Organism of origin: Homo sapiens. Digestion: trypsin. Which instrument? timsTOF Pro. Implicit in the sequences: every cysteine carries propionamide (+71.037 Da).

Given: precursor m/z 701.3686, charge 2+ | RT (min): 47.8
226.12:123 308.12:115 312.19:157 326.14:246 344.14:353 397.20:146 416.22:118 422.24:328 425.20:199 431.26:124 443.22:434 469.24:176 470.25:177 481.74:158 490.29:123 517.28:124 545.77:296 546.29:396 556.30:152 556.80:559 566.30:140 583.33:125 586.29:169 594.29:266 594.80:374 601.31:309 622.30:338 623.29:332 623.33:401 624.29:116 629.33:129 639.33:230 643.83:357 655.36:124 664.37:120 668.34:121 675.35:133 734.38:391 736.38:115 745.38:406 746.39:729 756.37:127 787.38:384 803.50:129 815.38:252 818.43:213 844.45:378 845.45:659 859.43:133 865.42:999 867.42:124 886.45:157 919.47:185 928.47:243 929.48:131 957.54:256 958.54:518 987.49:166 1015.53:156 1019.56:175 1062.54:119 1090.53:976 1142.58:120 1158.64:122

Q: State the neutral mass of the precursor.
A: 1400.723 Da = 2 × (m/z − 1.00728).

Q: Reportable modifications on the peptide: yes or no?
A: None.

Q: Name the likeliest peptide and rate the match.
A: GGKPEPPAMPQPVP - 0.99

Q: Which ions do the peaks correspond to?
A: 312.19 -> y3+, 668.34 -> y6+, 1062.54 -> y10+, 469.24 -> b5+, 566.30 -> b6+, 734.38 -> b8+, 865.42 -> b9+, 481.74 -> b10++, 1090.53 -> b11+, 545.77 -> b11++, 594.29 -> b12++, 643.83 -> b13++, 1142.58 -> y11-NH3+, 226.12 -> b3-NH3+, 622.30 -> internal PPAMPQ

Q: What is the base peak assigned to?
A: The ion b9+ gives the peak at m/z 865.42; it corresponds to the first 9 residues (GGKPEPPAM), charge 1+.

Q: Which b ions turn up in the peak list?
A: b5, b6, b8, b9, b10, b11, b12 and b13.

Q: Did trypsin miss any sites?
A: No, none.